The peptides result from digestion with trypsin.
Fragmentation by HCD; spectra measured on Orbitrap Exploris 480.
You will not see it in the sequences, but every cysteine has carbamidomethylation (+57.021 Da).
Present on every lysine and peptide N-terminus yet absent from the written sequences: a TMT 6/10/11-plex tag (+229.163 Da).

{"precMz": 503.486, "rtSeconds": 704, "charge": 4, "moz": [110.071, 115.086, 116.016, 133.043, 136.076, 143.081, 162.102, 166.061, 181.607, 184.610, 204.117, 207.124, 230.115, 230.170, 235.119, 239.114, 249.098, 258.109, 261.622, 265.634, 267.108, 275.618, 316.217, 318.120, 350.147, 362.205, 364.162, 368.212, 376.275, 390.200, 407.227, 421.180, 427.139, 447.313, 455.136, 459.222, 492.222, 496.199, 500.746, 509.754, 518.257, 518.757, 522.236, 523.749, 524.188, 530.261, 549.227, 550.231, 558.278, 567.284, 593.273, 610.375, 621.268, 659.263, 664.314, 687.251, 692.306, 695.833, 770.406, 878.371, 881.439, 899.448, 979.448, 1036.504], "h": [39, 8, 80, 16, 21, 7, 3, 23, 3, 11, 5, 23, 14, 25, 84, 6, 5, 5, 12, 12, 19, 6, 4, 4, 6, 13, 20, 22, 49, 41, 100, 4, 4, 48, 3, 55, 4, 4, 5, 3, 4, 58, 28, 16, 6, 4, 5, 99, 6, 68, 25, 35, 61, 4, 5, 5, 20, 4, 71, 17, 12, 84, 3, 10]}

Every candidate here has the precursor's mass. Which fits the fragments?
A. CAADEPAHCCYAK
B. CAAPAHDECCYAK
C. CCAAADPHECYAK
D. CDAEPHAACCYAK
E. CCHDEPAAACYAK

CCAAADPHECYAK, candidate C.

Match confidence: very high
Assignments: 550.231: b2; 235.119: internal-PH; 899.448: y5; 770.406: y4; 567.284: y7++; 621.268: b3; 518.757: y6++; 376.275: y1; 447.313: y2; 390.200: b1; 110.071: imm(H); 610.375: y3; 522.236: a2; 593.273: a3; 230.170: cleaved tag; 207.124: internal-PH-CO; 136.076: imm(Y); 692.306: b4; 364.162: internal-PHE; 267.108: internal-HE; 878.371: b6; 133.043: imm(C(cam)); 362.205: a1; 881.439: y5-H2O; 1036.504: y6; 115.086: internal-AA-CO; 143.081: internal-AA; 524.188: internal-PHEC; 558.278: y7-H2O++; 239.114: internal-HE-CO; 350.147: internal-DPH; 664.314: a4; 249.098: internal-HE-H2O; 687.251: internal-PHECY; 258.109: internal-AAD; 695.833: y10++; 421.180: internal-ADPH; 427.139: internal-HEC; 509.754: y6-H2O++